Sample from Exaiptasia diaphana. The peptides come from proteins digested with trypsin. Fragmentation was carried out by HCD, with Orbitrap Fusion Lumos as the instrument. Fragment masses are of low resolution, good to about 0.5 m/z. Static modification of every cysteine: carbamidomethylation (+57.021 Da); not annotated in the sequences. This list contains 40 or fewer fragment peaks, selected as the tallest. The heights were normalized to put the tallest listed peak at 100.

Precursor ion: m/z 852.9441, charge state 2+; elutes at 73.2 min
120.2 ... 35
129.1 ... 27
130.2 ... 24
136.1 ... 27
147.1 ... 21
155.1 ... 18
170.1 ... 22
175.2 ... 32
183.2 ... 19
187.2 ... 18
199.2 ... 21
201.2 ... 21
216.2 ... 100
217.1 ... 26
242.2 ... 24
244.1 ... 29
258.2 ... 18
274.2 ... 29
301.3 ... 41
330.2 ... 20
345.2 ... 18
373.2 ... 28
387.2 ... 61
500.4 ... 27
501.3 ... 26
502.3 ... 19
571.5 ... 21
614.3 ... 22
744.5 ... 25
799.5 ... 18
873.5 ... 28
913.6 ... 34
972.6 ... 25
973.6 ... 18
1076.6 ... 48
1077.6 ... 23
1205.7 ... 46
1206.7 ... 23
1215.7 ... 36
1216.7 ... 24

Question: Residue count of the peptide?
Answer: 15 residues in total.

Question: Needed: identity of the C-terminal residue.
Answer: Arginine (R).

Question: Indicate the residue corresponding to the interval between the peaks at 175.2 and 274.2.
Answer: The distance between the peaks is 99.0, which fits the residue mass of valine (V), 99.1.

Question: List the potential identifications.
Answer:
- (ac)-ASEGLEYNEVALLVR: 0.99

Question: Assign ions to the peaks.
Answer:
175.2 → y1
274.2 → y2
500.4 → y4
571.5 → y5
799.5 → y7
913.6 → y8
1076.6 → y9
1205.7 → y10
201.2 → b2
330.2 → b3
183.2 → b2-18
387.2 → b4 or y3
136.1 → imm. Y
1077.6 → y9 13C
1206.7 → y10 13C

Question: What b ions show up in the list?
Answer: b2 and b3.

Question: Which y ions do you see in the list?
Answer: y1, y2, y4, y5, y7, y8, y9 and y10.

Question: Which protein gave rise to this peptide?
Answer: FACT complex subunit SSRP1 (A0A913Y1E7), residues 2 to 16; the same sequence is also encoded elsewhere (other genes: 1).